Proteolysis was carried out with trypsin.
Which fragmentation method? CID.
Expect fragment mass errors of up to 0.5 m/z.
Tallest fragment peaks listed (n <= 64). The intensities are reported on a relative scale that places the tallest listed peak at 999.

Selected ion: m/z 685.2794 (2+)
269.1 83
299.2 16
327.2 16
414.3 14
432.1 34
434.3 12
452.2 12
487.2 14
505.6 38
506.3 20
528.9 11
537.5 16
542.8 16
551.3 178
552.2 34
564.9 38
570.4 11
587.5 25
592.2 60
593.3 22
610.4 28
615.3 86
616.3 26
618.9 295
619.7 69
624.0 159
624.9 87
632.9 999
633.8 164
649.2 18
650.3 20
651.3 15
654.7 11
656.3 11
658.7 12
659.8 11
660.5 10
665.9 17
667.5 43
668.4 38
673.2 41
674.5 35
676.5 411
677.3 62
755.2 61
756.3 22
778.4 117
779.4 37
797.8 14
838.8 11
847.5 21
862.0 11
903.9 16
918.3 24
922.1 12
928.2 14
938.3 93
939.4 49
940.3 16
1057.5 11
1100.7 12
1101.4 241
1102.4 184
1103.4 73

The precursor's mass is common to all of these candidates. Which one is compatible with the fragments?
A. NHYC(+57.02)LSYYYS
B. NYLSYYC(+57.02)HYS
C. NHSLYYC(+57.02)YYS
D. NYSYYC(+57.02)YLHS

NHSLYYC(+57.02)YYS, listed as C. The number of matched b and y ions is 6 for A, 4 for B, 12 for C and 1 for D.

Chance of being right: 99%
Interpreted peaks: {"269.1": "y2+", "432.1": "y3+", "551.3": "b8++", "592.2": "y4+", "593.3": "y4+ 13C", "615.3": "b5+", "616.3": "b5+ 13C", "632.9": "b9++", "676.5": "p-H2O++", "755.2": "y5+", "756.3": "y5+ 13C", "778.4": "b6+", "779.4": "b6+ 13C", "918.3": "y6+", "938.3": "b7+", "939.4": "b7+ 13C", "1101.4": "b8+", "1102.4": "b8+ 13C"}